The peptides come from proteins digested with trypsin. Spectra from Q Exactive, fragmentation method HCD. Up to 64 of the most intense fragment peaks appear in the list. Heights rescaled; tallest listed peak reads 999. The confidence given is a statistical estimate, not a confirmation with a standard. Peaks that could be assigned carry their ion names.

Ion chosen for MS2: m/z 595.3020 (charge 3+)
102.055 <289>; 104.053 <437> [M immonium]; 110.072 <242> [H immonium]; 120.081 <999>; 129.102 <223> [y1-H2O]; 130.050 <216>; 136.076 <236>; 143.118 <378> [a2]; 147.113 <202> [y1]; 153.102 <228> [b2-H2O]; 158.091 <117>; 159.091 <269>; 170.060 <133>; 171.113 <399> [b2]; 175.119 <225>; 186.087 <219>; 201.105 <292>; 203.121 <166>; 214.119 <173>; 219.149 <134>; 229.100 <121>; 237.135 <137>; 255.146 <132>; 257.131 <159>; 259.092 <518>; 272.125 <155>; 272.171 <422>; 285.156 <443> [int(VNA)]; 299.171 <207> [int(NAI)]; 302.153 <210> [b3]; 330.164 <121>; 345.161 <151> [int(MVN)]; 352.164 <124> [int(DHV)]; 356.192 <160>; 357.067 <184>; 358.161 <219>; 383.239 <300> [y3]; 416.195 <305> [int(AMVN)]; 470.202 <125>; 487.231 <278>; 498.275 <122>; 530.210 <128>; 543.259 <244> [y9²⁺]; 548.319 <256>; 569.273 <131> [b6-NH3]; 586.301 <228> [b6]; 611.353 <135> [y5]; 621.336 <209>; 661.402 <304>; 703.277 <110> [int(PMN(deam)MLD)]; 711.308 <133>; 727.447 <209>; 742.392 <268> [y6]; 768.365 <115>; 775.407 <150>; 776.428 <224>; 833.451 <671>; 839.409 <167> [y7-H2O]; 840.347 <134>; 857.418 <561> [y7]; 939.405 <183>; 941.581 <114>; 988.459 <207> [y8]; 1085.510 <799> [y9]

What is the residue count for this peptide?
Residues: 16.

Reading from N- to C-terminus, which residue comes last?
Lysine (K).

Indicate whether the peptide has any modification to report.
Affirmative: deamidation on N10.

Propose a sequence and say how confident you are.
VAMVNAIPMN(deam)MLDHVK [confident]

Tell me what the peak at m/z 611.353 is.
The peak at m/z 611.353 is assigned to y5, which represents the last 5 residues (LDHVK), charge 1+.